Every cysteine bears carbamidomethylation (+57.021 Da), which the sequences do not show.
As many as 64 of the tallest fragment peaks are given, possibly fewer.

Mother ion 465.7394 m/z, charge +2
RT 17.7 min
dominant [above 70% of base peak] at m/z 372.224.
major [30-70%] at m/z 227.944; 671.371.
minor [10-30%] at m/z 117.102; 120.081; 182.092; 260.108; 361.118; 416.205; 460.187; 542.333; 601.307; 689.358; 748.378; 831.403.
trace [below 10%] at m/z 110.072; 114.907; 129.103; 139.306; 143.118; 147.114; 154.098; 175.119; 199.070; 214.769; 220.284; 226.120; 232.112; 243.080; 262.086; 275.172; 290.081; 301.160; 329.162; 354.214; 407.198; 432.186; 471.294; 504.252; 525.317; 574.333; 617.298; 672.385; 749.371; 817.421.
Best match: VCEAVPGAK (99%)
Mods: only the fixed ones
Molecular formula: C39H67N11O13S
Theoretical neutral mass: 929.4641 Da
Precursor mass error: +0.2 ppm
Explained intensity: 53%
Backbone bonds with an ion: 7 of 8
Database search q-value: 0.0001
Residues the ladder does not order: G7-A8
Fragment matches: 129.103 [y1-H2O], 147.114 [y1], 226.120 [internal-PGA], 232.112 [a2], 260.108 [b2], 262.086 [internal-CE-CO], 275.172 [y3], 290.081 [internal-CE], 354.214 [y4-H2O], 361.118 [internal-CEA], 372.224 [y4], 407.198 [y8-H2O(2+)], 416.205 [y8(2+)], 460.187 [b4], 471.294 [y5], 542.333 [y6], 671.371 [y7], 831.403 [y8]

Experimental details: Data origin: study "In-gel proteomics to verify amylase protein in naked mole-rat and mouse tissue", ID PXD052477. The study covers Mus musculus and Heterocephalus glaber. Sample conditions: extract: in-gel tryptic digest. Peptides were generated by digestion with trypsin. The mass spectrometer used was Orbitrap Exploris 480, with HCD as the fragmentation method.